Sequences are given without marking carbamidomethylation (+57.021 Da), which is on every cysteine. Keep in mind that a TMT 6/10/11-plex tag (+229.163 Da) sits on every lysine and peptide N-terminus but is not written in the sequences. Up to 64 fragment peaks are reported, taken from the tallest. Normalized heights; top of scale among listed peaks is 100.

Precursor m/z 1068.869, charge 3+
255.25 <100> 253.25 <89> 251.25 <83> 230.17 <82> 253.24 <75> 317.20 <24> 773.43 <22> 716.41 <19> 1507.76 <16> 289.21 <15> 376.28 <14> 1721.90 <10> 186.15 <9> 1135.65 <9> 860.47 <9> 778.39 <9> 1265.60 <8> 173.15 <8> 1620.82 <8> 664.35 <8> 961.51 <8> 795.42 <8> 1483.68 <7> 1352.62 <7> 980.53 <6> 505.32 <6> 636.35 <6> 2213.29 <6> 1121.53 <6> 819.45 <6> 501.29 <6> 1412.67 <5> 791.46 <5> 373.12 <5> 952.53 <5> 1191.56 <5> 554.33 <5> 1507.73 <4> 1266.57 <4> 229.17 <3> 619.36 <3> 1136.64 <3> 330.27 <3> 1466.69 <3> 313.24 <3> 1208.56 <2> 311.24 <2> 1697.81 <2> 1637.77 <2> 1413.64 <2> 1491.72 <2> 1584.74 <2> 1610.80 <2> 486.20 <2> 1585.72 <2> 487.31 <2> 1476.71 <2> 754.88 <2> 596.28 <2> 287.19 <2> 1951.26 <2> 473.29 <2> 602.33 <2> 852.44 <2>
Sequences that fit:
1. SPSYNKPCDMNALFSCTGPNEK, probability 90%
PTMs: only the fixed ones | Formula: C129[13C]12H221N32[15N]3O43S3 | Monoisotopic mass: 3203.5658 Da | Explained intensity: 34% | Cleavages seen: 12 of 21 | Protein match: EGF-like domain-containing protein (MGAL_10B000340, A0A8B6DZE9) | Residues: 238-259 | Species: Mytilus galloprovincialis | Precursor neutral mass: 3203.585 Da
Assigned peaks:
255.25 <100> [?] 253.25 <89> [?] 251.25 <83> [?] 230.17 <82> [cleaved tag] 253.24 <75> [?] 317.20 <24> [b1] 773.43 <22> [y5] 716.41 <19> [y4] 1507.76 <16> [b9] 289.21 <15> [a1] 376.28 <14> [y1] 1721.90 <10> [?] 186.15 <9> [?] 1135.65 <9> [b6] 860.47 <9> [?] 778.39 <9> [b5] 1265.60 <8> [?] 173.15 <8> [?] 1620.82 <8> [?] 664.35 <8> [b4] 961.51 <8> [?] 795.42 <8> [?] 1483.68 <7> [?] 1352.62 <7> [?] 980.53 <6> [?] 505.32 <6> [y2] 636.35 <6> [a4] 2213.29 <6> [?] 1121.53 <6> [y8] 819.45 <6> [PSYNK internal] 501.29 <6> [b3] 1412.67 <5> [?] 791.46 <5> [?] 373.12 <5> [PCD internal] 952.53 <5> [?] 1191.56 <5> [?] 554.33 <5> [?] 1507.73 <4> [?] 1266.57 <4> [?] 229.17 <3> [?] 619.36 <3> [y3] 1136.64 <3> [?] 330.27 <3> [?] 1466.69 <3> [?] 313.24 <3> [?] 1208.56 <2> [?] 311.24 <2> [?] 1697.81 <2> [y13] 1637.77 <2> [?] 1413.64 <2> [?] 1491.72 <2> [?] 1584.74 <2> [?] 1610.80 <2> [?] 486.20 <2> [?] 1585.72 <2> [?] 487.31 <2> [y2-H2O] 1476.71 <2> [?] 754.88 <2> [?] 596.28 <2> [?] 287.19 <2> [?] 1951.26 <2> [?] 473.29 <2> [a3] 602.33 <2> [y3-NH3] 852.44 <2> [?]

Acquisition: Source organism: Mytilus galloprovincialis. Conditions of this sample: material: oocytes; multiplexed conditions: seawater control, DMSO 1.5 M, ethylene glycol 1.5 M, each cryoprotectant with flash freezing or monitored slow freezing; fraction: 5. Proteins were proteolysed with trypsin. Mass spectrometer used: LTQ Orbitrap Elite.